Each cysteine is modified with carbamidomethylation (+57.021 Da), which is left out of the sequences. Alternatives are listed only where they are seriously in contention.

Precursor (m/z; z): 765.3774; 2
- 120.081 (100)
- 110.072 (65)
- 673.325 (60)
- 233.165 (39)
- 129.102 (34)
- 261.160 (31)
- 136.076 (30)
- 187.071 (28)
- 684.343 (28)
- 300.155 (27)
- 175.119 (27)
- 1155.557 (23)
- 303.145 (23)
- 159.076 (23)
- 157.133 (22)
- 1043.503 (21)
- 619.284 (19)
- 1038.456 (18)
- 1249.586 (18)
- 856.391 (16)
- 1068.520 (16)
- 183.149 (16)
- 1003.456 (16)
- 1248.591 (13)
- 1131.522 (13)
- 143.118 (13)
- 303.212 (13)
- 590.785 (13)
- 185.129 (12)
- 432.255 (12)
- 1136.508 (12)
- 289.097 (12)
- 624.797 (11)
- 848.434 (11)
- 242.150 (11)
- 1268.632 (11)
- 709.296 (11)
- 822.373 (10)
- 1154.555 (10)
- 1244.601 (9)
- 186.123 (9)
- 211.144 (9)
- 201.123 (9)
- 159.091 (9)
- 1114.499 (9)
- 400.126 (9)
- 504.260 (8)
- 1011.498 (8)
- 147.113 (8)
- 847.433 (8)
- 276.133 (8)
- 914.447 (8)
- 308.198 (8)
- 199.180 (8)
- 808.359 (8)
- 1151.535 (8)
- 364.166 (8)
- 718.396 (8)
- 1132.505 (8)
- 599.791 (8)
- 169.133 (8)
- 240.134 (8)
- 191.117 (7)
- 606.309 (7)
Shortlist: {"ALPPLTEVYNEHF": "90%"}
Modified residues: none | Molecular formula: C72H104N16O21 | Calculated monoisotopic mass: 1528.7562 Da | Precursor mass error: -10.4 ppm | Organism: Dreissena polymorpha | Measured neutral mass: 1528.740 Da
Annotation: 110.072 imm(H) | 120.081 imm(F) | 136.076 imm(Y) | 157.133 a2 | 185.129 b2 | 303.145 y2 | 308.198 int LPP | 624.797 y10^2 | 673.325 y11^2 | 709.296 y5 | 808.359 y6 | 1038.456 y8 | 1151.535 y9 | 1248.591 y10 | 1249.586 y10+i

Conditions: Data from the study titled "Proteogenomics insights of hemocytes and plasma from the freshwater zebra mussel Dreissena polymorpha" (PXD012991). The sample comes from Dreissena polymorpha. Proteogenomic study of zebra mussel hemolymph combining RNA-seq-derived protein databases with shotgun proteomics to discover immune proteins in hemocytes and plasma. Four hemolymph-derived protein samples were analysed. Protease for the digest: trypsin. Tandem mass spectra were obtained on Q Exactive.